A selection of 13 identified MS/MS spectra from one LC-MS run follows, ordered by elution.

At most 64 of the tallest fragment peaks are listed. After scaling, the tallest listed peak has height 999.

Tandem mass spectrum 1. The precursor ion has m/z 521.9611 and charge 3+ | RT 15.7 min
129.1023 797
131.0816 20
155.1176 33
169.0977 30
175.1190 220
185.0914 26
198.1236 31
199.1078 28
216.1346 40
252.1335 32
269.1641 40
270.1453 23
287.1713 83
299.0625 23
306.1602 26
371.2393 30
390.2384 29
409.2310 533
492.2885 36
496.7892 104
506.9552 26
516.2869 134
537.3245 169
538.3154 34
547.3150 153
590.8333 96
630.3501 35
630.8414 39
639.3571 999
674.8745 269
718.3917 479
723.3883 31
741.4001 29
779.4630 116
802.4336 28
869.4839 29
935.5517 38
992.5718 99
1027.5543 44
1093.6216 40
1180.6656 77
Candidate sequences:
#1 KSAPSTGGVK(gg)KPHR, 0.99
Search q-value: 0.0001
Precursor neutral mass: 1562.861 Da
Matched peaks: int(AP) at 169.0977, y1 at 175.1190, int(PS) at 185.0914, b2-H2O at 198.1236, b2-NH3 at 199.1078, b2 at 216.1346, y4^2 at 269.1641, b3-NH3 at 270.1453, b3 at 287.1713, b7-H2O^2 at 306.1602, int(K(gg)K) at 371.2393, y5^2 at 390.2384, y3 at 409.2310, y8^2 at 496.7892, parent-NH3^3 at 516.2869, y4 at 537.3245, y9-H2O^2 at 538.3154, y9^2 at 547.3150, y10^2 at 590.8333, y11-H2O^2 at 630.3501, y11-NH3^2 at 630.8414, y11^2 at 639.3571, y12^2 at 674.8745, y13^2 at 718.3917, y5 at 779.4630, y7 at 935.5517, y8 at 992.5718, b10 at 1027.5543, y9 at 1093.6216, y10 at 1180.6656

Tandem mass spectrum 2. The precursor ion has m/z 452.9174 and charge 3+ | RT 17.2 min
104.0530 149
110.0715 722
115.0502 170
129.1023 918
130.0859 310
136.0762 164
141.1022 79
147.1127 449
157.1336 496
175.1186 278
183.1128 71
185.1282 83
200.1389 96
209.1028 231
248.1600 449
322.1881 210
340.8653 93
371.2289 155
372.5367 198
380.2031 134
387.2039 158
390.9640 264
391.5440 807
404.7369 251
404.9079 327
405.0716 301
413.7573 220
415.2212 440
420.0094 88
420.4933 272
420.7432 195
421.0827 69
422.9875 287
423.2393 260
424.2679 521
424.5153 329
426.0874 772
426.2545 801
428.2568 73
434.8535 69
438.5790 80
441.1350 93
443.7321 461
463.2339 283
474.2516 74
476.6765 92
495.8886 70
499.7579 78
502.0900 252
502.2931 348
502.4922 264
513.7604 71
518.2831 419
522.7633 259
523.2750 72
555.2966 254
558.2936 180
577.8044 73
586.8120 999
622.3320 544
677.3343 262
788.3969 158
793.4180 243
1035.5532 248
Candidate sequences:
#1 LAHK(gg)YRPETK, 0.99
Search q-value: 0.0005
Source protein: Large ribosomal subunit protein eL8 (Rpl7a, P12970)
Position in protein: 98-107
Precursor neutral mass: 1355.730 Da
Matched peaks: H immonium at 110.0715, y1-H2O at 129.1023, y1-NH3 at 130.0859, Y immonium at 136.0762, y1 at 147.1127, a2 at 157.1336, b2 at 185.1282, y2 at 248.1600, b3 at 322.1881, y8^3 at 391.5440, y9^3 at 415.2212, y4 at 474.2516, y7^2 at 518.2831, b8^2 at 555.2966, y8-H2O^2 at 577.8044, y8^2 at 586.8120, y9^2 at 622.3320, y6 at 793.4180, y7 at 1035.5532

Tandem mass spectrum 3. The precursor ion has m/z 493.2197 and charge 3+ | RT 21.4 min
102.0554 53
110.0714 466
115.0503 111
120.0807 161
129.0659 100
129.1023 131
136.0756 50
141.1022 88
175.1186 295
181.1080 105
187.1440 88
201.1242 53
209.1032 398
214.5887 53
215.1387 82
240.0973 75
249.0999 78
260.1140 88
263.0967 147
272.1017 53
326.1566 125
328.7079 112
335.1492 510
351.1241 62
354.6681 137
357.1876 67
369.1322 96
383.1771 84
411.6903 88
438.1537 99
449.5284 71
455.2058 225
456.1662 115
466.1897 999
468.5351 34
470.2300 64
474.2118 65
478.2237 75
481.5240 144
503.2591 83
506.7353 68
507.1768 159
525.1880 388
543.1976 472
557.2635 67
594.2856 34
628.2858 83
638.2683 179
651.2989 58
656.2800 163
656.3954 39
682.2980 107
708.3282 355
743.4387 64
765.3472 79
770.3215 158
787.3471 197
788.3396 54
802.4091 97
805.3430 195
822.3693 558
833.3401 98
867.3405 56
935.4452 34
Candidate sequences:
#1 HAC(cam)SSINK(gg)MC(cam)R, 0.99
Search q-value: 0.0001
Source protein: Exportin-5 (Xpo5, Q924C1)
Position in protein: 603-613
Precursor neutral mass: 1476.637 Da
Matched peaks: H immonium at 110.0714, y1 at 175.1186, a2 at 181.1080, int(SI) at 201.1242, b2 at 209.1032, b5-H2O^2 at 263.0967, b5^2 at 272.1017, y2 at 335.1492, b3-H2O at 351.1241, y4^2 at 354.6681, int(NK(gg)) at 357.1876, b3 at 369.1322, y5^2 at 411.6903, b4-H2O at 438.1537, b4 at 456.1662, y3 at 466.1897, b8^2 at 506.7353, b5-H2O at 525.1880, b5 at 543.1976, a6 at 628.2858, b6-H2O at 638.2683, b6 at 656.2800, y4 at 708.3282, b7 at 770.3215, y5-NH3 at 805.3430, y5 at 822.3693, y6 at 935.4452

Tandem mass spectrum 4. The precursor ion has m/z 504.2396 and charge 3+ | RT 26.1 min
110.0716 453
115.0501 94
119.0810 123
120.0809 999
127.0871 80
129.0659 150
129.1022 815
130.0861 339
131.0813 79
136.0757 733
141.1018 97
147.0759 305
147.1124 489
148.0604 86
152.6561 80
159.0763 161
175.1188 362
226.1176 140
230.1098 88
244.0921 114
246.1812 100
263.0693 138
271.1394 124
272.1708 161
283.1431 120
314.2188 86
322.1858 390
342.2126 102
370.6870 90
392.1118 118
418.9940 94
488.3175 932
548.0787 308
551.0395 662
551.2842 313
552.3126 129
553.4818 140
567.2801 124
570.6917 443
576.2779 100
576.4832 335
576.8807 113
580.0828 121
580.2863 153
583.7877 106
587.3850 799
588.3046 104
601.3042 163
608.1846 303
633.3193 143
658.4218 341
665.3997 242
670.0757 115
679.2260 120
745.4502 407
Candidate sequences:
#1 M(ox)DETDASSAVK(gg)VK, 0.99
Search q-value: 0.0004
Source protein: TAR DNA-binding protein 43 (Tardbp, Q921F2)
Position in protein: 85-97
Precursor neutral mass: 1509.697 Da
Matched peaks: y1-H2O at 129.1022, y1-NH3 at 130.0861, y1 at 147.1124, y2 at 246.1812, b2 at 263.0693, b3 at 392.1118, y3 at 488.3175, y4 at 587.3850, b5 at 608.1846, y5 at 658.4218, b6 at 679.2260, y6 at 745.4502

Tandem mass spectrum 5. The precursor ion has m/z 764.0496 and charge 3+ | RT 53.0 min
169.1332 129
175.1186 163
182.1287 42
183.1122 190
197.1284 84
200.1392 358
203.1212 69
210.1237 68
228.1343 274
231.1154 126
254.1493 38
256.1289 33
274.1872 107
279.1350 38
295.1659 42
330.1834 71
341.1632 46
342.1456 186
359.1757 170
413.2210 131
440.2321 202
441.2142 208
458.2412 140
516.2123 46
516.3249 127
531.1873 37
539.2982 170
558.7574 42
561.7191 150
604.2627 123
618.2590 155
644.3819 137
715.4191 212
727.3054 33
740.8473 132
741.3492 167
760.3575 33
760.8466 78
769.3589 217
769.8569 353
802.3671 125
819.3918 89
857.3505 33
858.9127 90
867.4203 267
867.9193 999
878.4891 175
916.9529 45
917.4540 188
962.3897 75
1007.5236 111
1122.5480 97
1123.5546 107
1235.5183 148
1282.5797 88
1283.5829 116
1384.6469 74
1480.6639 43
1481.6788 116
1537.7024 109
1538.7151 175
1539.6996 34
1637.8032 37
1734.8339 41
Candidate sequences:
#1 QVMVVPVGPTC(cam)DEYAQK(gg)VR, 0.99
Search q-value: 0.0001
Source protein: Threonine--tRNA ligase 1, cytoplasmic (Tars1, Q9D0R2)
Position in protein: 619-637
Precursor neutral mass: 2289.127 Da
Matched peaks: int(VP-CO) at 169.1332, y1 at 175.1186, int(VP) at 197.1284, a2 at 200.1392, int(VM-CO) at 203.1212, b2-H2O at 210.1237, b2 at 228.1343, int(VM) at 231.1154, int(PVG) at 254.1493, int(GPT) at 256.1289, y2 at 274.1872, int(VMV) at 330.1834, b3-H2O at 341.1632, b3-NH3 at 342.1456, b3 at 359.1757, b4-H2O at 440.2321, b4-NH3 at 441.2142, b4 at 458.2412, y3 at 516.3249, b5-H2O at 539.2982, y4 at 644.3819, y5 at 715.4191, y11^2 at 740.8473, y11^2+i at 741.3492, y12-H2O^2 at 760.3575, y12-NH3^2 at 760.8466, y12^2 at 769.3589, y12^2+i at 769.8569, y14-NH3^2 at 858.9127, y14^2 at 867.4203, y6 at 878.4891, y15^2 at 916.9529, y7 at 1007.5236, y8 at 1122.5480, y8+i at 1123.5546, y9 at 1282.5797, y9+i at 1283.5829, y11 at 1480.6639, y12 at 1537.7024, y12+i at 1538.7151

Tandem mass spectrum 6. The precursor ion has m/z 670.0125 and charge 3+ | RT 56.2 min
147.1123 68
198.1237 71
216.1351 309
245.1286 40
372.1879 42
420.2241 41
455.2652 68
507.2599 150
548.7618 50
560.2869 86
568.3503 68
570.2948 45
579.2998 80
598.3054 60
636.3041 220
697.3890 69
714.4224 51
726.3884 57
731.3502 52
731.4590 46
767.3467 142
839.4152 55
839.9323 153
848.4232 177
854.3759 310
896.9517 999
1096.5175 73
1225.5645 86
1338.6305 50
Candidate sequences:
#1 SKPPFLLEK(gg)SMESC(cam)LK, 0.99
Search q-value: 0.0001
Source protein: Nck-associated protein 1-like (Nckap1l, Q8K1X4)
Position in protein: 41-56
Precursor neutral mass: 2007.016 Da
Matched peaks: y1 at 147.1123, b2-H2O at 198.1237, b2 at 216.1351, y4-H2O^2 at 245.1286, int(EK(gg)) at 372.1879, y3 at 420.2241, int(PPFL) at 455.2652, y4 at 507.2599, y8^2 at 548.7618, int(PPFLL) at 568.3503, y14^3 at 598.3054, y5 at 636.3041, int(PPFLLE) at 697.3890, y6 at 767.3467, y13-H2O^2 at 839.4152, y13^2 at 848.4232, y7 at 854.3759, y14^2 at 896.9517, y8 at 1096.5175, y9 at 1225.5645, y10 at 1338.6305

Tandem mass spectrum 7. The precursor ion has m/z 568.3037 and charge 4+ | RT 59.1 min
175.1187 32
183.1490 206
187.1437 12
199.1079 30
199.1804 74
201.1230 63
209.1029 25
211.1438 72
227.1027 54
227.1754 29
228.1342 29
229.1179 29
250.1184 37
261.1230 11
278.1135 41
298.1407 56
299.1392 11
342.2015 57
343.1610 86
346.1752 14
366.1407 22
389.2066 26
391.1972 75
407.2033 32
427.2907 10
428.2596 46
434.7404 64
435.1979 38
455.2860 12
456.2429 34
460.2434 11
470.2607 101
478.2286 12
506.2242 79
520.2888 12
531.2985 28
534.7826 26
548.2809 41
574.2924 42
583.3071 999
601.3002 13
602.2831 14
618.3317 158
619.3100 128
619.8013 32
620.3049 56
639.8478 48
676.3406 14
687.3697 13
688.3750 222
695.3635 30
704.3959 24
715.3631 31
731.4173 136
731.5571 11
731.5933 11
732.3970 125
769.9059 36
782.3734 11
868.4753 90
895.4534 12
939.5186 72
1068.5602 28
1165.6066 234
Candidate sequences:
#1 IIDINYYPIPEAHLSNK(gg)R, 0.99
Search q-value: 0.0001
Source protein: Ribonucleoside-diphosphate reductase large subunit (Rrm1, P07742)
Position in protein: 480-497
Precursor neutral mass: 2269.186 Da
Matched peaks: y1 at 175.1187, int(PI-CO) at 183.1490, int(PE-CO) at 199.1079, a2 at 199.1804, int(LS) at 201.1230, int(AH) at 209.1029, int(PI) at 211.1438, int(PE) at 227.1027, b2 at 227.1754, int(IN) at 228.1342, int(ID) at 229.1179, int(NY-CO) at 250.1184, int(YP) at 261.1230, int(NY) at 278.1135, int(PEA) at 298.1407, b3 at 342.2015, int(DIN) at 343.1610, y9^3 at 389.2066, int(INY) at 391.1972, a4 at 427.2907, y6^2 at 434.7404, int(PEAH) at 435.1979, b4 at 455.2860, int(IDIN) at 456.2429, y7^2 at 470.2607, int(DINY) at 506.2242, y3 at 531.2985, y8^2 at 534.7826, int(PEAHL) at 548.2809, y9^2 at 583.3071, y4-NH3 at 601.3002, y4 at 618.3317, y10^2 at 639.8478, y11^2 at 688.3750, a6 at 704.3959, b6-NH3 at 715.3631, y5 at 731.4173, b6 at 732.3970, y12^2 at 769.9059, y6 at 868.4753, b7 at 895.4534, y7 at 939.5186, y8 at 1068.5602, y9 at 1165.6066

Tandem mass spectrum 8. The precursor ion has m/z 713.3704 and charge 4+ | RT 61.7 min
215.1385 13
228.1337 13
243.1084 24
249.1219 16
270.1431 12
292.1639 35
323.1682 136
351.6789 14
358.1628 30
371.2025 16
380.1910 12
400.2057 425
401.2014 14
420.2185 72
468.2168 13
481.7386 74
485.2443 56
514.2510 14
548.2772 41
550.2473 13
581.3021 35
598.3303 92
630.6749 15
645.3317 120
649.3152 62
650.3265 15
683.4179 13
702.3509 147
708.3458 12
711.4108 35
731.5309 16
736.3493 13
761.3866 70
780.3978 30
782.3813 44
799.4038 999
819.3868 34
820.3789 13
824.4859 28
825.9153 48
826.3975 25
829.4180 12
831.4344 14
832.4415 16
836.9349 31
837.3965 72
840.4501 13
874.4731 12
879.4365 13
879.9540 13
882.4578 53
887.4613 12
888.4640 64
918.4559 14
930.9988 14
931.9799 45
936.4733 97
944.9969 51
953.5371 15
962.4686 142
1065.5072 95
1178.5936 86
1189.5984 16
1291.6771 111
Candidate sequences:
#1 YKEEVSTVELIK(gg)QNIYPGPQASSR, 0.99
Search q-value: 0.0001
Source protein: E3 ubiquitin-protein ligase RNF213 (Rnf213, E9Q555)
Position in protein: 2969-2992
Precursor neutral mass: 2849.452 Da
Matched peaks: int(NI) at 228.1337, int(QN) at 243.1084, b2 at 292.1639, y6^2 at 323.1682, y7^2 at 351.6789, int(EEV) at 358.1628, int(K(gg)Q) at 371.2025, int(PGPQ) at 380.1910, y8^2 at 400.2057, y4 at 420.2185, y9^2 at 481.7386, int(K(gg)QN) at 485.2443, y5 at 548.2772, b4 at 550.2473, int(IK(gg)QN) at 598.3303, y6 at 645.3317, b5 at 649.3152, y12-H2O^2 at 650.3265, y7 at 702.3509, b6 at 736.3493, y13^2 at 780.3978, y8-NH3 at 782.3813, y8 at 799.4038, b7-H2O at 819.3868, b7-NH3 at 820.3789, b13^2 at 831.4344, y14^2 at 836.9349, b7 at 837.3965, b14-NH3^2 at 879.9540, b14^2 at 888.4640, b8-H2O at 918.4559, b8 at 936.4733, b15^2 at 944.9969, y9 at 962.4686, b9 at 1065.5072, b10 at 1178.5936, y11 at 1189.5984, b11 at 1291.6771

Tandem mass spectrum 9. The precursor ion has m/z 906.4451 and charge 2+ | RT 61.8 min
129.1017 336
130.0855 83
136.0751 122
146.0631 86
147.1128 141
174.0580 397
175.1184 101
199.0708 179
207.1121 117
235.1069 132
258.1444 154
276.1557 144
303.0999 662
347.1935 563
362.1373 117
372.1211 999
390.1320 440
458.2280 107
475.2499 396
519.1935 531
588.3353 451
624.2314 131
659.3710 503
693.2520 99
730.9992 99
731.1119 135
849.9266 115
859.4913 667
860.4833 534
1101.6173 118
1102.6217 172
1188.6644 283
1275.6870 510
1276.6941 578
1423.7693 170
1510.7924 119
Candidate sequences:
#1 (ac)-MESFSSK(gg)SLALQAEK, 0.99
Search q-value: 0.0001
Source protein: Tumor necrosis factor alpha-induced protein 8-like protein 2 (Tnfaip8l2, Q9D8Y7)
Position in protein: 1-15
Precursor neutral mass: 1810.876 Da
Matched peaks: y1-H2O at 129.1017, y1-NH3 at 130.0855, a1 at 146.0631, y1 at 147.1128, b1 at 174.0580, int(SF-CO) at 207.1121, int(SF) at 235.1069, y2-H2O at 258.1444, y2 at 276.1557, b2 at 303.0999, y3 at 347.1935, a3 at 362.1373, b3-H2O at 372.1211, b3 at 390.1320, y4-NH3 at 458.2280, y4 at 475.2499, b4-H2O at 519.1935, y5 at 588.3353, b5 at 624.2314, y6 at 659.3710, b6-H2O at 693.2520, y8 at 859.4913, y9 at 1101.6173, y10 at 1188.6644, y11 at 1275.6870, y11+i at 1276.6941

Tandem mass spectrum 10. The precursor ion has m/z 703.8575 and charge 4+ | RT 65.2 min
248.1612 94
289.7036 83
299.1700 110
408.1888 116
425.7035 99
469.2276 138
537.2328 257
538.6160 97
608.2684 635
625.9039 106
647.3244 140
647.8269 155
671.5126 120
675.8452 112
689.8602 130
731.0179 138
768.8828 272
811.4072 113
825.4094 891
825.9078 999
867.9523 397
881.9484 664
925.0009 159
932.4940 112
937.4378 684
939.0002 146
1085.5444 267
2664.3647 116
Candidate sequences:
#1 LGQAEKTELDAHLENLLSK(gg)AEC(cam)TK, 0.90
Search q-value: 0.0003
Source protein: Endophilin-B1 (Sh3glb1, Q9JK48)
Position in protein: 30-53
Precursor neutral mass: 2811.401 Da
Matched peaks: y2 at 248.1612, b3 at 299.1700, y3 at 408.1888, y6^2 at 425.7035, y7^2 at 469.2276, y4 at 537.2328, y5 at 608.2684, b12^2 at 647.3244, b12^2+i at 647.8269, b15^2 at 825.4094, b15^2+i at 825.9078, b16^2 at 881.9484, y7 at 937.4378, b10 at 1085.5444

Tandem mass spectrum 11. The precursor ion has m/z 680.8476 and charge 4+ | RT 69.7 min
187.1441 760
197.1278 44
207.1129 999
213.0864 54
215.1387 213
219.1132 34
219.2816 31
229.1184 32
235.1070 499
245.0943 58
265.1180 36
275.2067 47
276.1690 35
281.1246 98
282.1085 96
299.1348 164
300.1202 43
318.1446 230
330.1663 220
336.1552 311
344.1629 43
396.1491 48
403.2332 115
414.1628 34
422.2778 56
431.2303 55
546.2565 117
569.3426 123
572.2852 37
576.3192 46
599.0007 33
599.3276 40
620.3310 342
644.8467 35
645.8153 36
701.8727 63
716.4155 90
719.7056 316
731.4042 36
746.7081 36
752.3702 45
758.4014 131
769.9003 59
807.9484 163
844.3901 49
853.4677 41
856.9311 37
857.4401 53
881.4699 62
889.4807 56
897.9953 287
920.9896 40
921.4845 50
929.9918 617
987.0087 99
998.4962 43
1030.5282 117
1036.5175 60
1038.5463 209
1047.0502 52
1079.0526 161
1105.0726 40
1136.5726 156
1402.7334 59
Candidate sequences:
#1 AYTIDPSNPM(ox)VLNHLANHFFFKK, 0.99
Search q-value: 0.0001
Source protein: RNA polymerase-associated protein CTR9 homolog (Ctr9, Q62018)
Position in protein: 261-283
Precursor neutral mass: 2719.361 Da
Matched peaks: int(TI-CO) at 187.1441, int(TI-H2O) at 197.1278, a2 at 207.1129, int(DP) at 213.0864, int(TI) at 215.1387, int(ID) at 229.1184, b2 at 235.1070, int(PM(ox)) at 245.0943, int(YT) at 265.1180, y2 at 275.2067, int(FK) at 276.1690, int(PSN-H2O) at 281.1246, int(DPS-H2O) at 282.1085, int(PSN) at 299.1348, int(DPS) at 300.1202, b3-H2O at 318.1446, int(TID) at 330.1663, b3 at 336.1552, int(PM(ox)V) at 344.1629, int(DPSN) at 414.1628, y3 at 422.2778, b4-H2O at 431.2303, b5-H2O at 546.2565, y4 at 569.3426, y9^2 at 576.3192, y15^3 at 620.3310, y10^2 at 644.8467, y11^2 at 701.8727, y5 at 716.4155, y18^3 at 719.7056, y12^2 at 758.4014, y13^2 at 807.9484, b8-H2O at 844.3901, y6 at 853.4677, y14^2 at 881.4699, y15-CH4SO^2 at 897.9953, y15-NH3^2 at 921.4845, y15^2 at 929.9918, y16^2 at 987.0087, y17^2 at 1030.5282, y8 at 1038.5463, y18-CH4SO^2 at 1047.0502, y18^2 at 1079.0526, y19^2 at 1136.5726, y11 at 1402.7334

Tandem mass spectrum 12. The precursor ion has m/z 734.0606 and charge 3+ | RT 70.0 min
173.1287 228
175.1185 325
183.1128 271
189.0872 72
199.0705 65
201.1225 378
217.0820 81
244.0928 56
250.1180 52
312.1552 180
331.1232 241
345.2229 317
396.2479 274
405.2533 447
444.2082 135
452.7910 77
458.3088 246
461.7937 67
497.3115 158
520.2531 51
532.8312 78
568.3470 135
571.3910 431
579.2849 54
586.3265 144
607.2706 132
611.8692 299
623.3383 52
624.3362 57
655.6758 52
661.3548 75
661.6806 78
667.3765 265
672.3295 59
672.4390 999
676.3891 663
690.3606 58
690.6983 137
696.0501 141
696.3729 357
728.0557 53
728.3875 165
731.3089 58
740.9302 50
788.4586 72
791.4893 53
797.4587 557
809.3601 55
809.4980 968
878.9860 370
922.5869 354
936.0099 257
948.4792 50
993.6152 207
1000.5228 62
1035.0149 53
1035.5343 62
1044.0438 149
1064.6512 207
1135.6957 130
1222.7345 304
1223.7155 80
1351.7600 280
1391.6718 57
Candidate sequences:
#1 LSENYK(gg)ESAAALHTLLGLR, 0.99
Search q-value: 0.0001
Source protein: Transforming growth factor beta activator LRRC33 (Nrros, Q8BMT4)
Position in protein: 117-135
Precursor neutral mass: 2199.160 Da
Matched peaks: a2 at 173.1287, y1 at 175.1185, b2-H2O at 183.1128, int(SE-CO) at 189.0872, int(SE-H2O) at 199.0705, b2 at 201.1225, int(SE) at 217.0820, int(EN) at 244.0928, b3-H2O at 312.1552, int(SEN) at 331.1232, y3 at 345.2229, y7-H2O^2 at 396.2479, y7^2 at 405.2533, b4 at 444.2082, y8-H2O^2 at 452.7910, y4 at 458.3088, y8^2 at 461.7937, y9^2 at 497.3115, int(NYK(gg)) at 520.2531, y10^2 at 532.8312, y11^2 at 568.3470, y5 at 571.3910, b5 at 607.2706, y12^2 at 611.8692, y13-H2O^2 at 667.3765, y6 at 672.4390, y13^2 at 676.3891, parent-H2O^3 at 728.0557, parent-NH3^3 at 728.3875, y14-H2O^2 at 788.4586, y7-H2O at 791.4893, y14^2 at 797.4587, y7 at 809.4980, y15^2 at 878.9860, y8 at 922.5869, y16^2 at 936.0099, b17-NH3^2 at 948.4792, y9 at 993.6152, y17^2 at 1000.5228, y18-NH3^2 at 1035.5343, y18^2 at 1044.0438, y10 at 1064.6512, y11 at 1135.6957, y12 at 1222.7345, y13 at 1351.7600, b12 at 1391.6718

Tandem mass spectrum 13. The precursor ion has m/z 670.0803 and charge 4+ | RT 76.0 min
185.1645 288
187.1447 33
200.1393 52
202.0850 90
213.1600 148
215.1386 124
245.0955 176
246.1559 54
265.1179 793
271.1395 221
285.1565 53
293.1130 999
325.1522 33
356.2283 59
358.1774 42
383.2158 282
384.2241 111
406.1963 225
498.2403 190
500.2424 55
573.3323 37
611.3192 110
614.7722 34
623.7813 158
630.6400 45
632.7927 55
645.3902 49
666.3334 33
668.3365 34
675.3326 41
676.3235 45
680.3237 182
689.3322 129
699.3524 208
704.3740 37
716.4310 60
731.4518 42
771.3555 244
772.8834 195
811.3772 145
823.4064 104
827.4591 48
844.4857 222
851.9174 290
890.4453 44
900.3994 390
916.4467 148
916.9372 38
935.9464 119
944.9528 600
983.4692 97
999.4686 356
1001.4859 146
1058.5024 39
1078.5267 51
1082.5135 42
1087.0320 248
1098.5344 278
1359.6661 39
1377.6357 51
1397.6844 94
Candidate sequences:
#1 YEIVGNLGEGTFGK(gg)VVEC(cam)LDHAR, 0.99
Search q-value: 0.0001
Source protein: Dual specificity protein kinase CLK3 (Clk3, O35492)
Position in protein: 156-178
Precursor neutral mass: 2676.292 Da
Matched peaks: int(IV-CO) at 185.1645, int(IV) at 213.1600, y2 at 246.1559, a2 at 265.1179, int(VGN) at 271.1395, int(GNL) at 285.1565, b2 at 293.1130, y3 at 383.2158, int(IVGN) at 384.2241, b3 at 406.1963, y4 at 498.2403, y8^2 at 500.2424, y5 at 611.3192, b6 at 676.3235, y11^2 at 699.3524, y6 at 771.3555, y12^2 at 772.8834, b21^3 at 811.3772, y13^2 at 823.4064, y14^2 at 851.9174, y7 at 900.3994, y15^2 at 916.4467, y16-H2O^2 at 935.9464, y16^2 at 944.9528, y8 at 999.4686, y17^2 at 1001.4859, y18^2 at 1058.5024, y19-NH3^2 at 1078.5267, y19^2 at 1087.0320, y9 at 1098.5344, y11 at 1397.6844

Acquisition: The sample analysed here came from Mus musculus. Sample details: material: macrophages; treatment: lipopolysaccharide; extract: K-ε-GG ubiquitin remnant peptide enrichment. Protein digestion was performed with trypsin. Run on Q Exactive, fragmented with HCD.